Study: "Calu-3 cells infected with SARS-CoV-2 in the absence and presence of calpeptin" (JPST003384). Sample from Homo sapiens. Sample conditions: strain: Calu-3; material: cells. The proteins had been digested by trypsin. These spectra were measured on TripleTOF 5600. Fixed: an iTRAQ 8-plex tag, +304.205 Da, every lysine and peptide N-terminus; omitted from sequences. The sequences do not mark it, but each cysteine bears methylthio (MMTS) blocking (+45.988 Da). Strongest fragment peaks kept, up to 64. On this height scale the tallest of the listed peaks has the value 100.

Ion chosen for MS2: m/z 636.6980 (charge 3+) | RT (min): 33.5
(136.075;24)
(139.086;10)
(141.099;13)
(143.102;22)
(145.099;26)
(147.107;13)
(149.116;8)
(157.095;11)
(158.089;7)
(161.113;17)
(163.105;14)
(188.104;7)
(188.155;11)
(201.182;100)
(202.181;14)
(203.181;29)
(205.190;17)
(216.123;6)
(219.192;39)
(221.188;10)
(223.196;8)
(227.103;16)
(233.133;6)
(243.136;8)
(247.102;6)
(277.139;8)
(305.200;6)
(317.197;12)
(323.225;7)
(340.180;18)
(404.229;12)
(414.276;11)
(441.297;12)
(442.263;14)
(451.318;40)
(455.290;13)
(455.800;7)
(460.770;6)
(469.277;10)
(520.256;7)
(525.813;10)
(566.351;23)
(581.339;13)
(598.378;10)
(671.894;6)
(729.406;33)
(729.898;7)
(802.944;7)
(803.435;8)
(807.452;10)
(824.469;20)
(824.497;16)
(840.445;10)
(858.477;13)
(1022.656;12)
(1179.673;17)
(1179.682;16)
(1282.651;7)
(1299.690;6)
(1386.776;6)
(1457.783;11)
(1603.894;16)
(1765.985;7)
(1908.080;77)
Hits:
1. HRPELIEYDK, 0.99
Modifications: only the fixed ones; Elemental formula: C72[13C]14H138N22[15N]2O24; Theoretical neutral mass: 1907.0726 Da; Source protein: Alpha-actinin-4 (ACTN4, O43707); Position in protein: 205-214; Precursor neutral mass: 1907.072 Da
Assigned peaks:
(136.075;24) = imm. Y
(139.086;10) = none
(141.099;13) = none
(143.102;22) = none
(145.099;26) = none
(147.107;13) = none
(149.116;8) = none
(157.095;11) = none
(158.089;7) = none
(161.113;17) = none
(163.105;14) = none
(188.104;7) = none
(188.155;11) = none
(201.182;100) = none
(202.181;14) = none
(203.181;29) = none
(205.190;17) = none
(216.123;6) = none
(219.192;39) = none
(221.188;10) = none
(223.196;8) = none
(227.103;16) = none
(233.133;6) = none
(243.136;8) = none
(247.102;6) = none
(277.139;8) = none
(305.200;6) = none
(317.197;12) = none
(323.225;7) = none
(340.180;18) = none
(404.229;12) = b4-NH3^2+
(414.276;11) = a1
(441.297;12) = none
(442.263;14) = b1
(451.318;40) = y1
(455.290;13) = none
(455.800;7) = none
(460.770;6) = b5-NH3^2+
(469.277;10) = b5^2+
(520.256;7) = none
(525.813;10) = b6^2+
(566.351;23) = y2
(581.339;13) = b2-NH3
(598.378;10) = b2
(671.894;6) = none
(729.406;33) = y3
(729.898;7) = none
(802.944;7) = none
(803.435;8) = none
(807.452;10) = b4-NH3
(824.469;20) = b4
(824.497;16) = none
(840.445;10) = y4-H2O
(858.477;13) = none
(1022.656;12) = none
(1179.673;17) = none
(1179.682;16) = b7
(1282.651;7) = none
(1299.690;6) = none
(1386.776;6) = none
(1457.783;11) = b9
(1603.894;16) = none
(1765.985;7) = none
(1908.080;77) = precursor